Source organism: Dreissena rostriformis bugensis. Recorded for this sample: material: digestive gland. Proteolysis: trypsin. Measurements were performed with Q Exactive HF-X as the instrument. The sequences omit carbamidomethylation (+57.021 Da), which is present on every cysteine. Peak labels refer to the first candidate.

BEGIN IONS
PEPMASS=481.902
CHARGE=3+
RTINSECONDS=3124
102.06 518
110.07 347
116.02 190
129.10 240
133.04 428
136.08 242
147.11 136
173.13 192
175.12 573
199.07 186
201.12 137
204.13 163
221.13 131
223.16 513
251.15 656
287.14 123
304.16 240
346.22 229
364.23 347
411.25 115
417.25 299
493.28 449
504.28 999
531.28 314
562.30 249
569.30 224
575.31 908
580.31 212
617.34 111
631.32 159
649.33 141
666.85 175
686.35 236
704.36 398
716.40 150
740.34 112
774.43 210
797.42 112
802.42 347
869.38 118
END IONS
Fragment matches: 102.06 E immonium, 110.07 H immonium, 133.04 C(cam) immonium, 173.13 internal-SL-CO, 175.12 y1, 201.12 internal-SL, 223.16 a2, 251.15 b2, 287.14 y2-NH3, 304.16 y2, 346.22 b3-H2O, 364.23 b3, 417.25 y3, 493.28 b4, 504.28 y4, 562.30 b5-H2O, 575.31 y5, 580.31 b5, 686.35 y6-H2O, 704.36 y6, 740.34 b6, 869.38 b7
Proposed peptide: HIIESCEASLER [0.99]
Modifications: only the fixed ones; Molecular formula: C59H98N18O22S; Calculated monoisotopic mass: 1442.6824 Da; Matched intensity: 71%; Bonds covered: 10 of 11; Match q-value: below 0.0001; Order not fixed by the main ion series: H1-I2